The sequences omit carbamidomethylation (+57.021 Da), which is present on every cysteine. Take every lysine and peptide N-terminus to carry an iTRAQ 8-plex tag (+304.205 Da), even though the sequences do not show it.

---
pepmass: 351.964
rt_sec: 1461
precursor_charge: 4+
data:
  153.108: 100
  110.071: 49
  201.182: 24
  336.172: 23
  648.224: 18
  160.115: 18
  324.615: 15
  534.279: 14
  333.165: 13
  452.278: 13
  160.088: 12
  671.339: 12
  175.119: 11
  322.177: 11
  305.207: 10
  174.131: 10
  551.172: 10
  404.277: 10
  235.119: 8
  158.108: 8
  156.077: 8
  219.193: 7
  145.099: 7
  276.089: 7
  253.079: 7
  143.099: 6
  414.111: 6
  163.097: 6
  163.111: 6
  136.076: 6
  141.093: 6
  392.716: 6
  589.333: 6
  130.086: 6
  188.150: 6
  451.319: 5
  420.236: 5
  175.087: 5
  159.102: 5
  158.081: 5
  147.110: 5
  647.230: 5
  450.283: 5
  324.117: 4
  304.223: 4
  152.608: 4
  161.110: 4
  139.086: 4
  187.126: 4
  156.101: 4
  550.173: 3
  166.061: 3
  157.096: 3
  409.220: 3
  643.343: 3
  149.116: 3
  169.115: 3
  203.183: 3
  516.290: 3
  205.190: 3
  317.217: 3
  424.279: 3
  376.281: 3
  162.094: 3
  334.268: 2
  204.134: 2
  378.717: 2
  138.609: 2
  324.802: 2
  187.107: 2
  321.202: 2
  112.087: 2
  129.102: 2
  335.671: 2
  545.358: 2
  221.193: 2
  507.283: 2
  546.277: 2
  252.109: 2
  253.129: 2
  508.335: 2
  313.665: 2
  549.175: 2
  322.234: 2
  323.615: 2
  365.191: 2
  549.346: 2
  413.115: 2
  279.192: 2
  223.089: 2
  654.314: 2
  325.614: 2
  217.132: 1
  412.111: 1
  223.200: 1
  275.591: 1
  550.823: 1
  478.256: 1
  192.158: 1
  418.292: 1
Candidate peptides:
1. DNHILGK, 0.70
2. DNHLLGK, 0.25
Measured neutral mass: 1403.827 Da
Fragment annotation, assuming the first: 110.071 is imm. H; 336.172 is b3^2; 392.716 is b4^2; 420.236 is b1; 451.319 is y1; 508.335 is y2; 534.279 is b2; 643.343 is a3; 654.314 is b3-NH3; 671.339 is b3

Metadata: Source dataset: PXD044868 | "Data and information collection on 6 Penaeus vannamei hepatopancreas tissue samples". Derived from Penaeus vannamei. Recorded for this sample: material: hepatopancreas; treatment: white spot syndrome virus infection; time: 12 h post infection. Proteins were cut into peptides with trypsin. MS instrument: Q Exactive HF.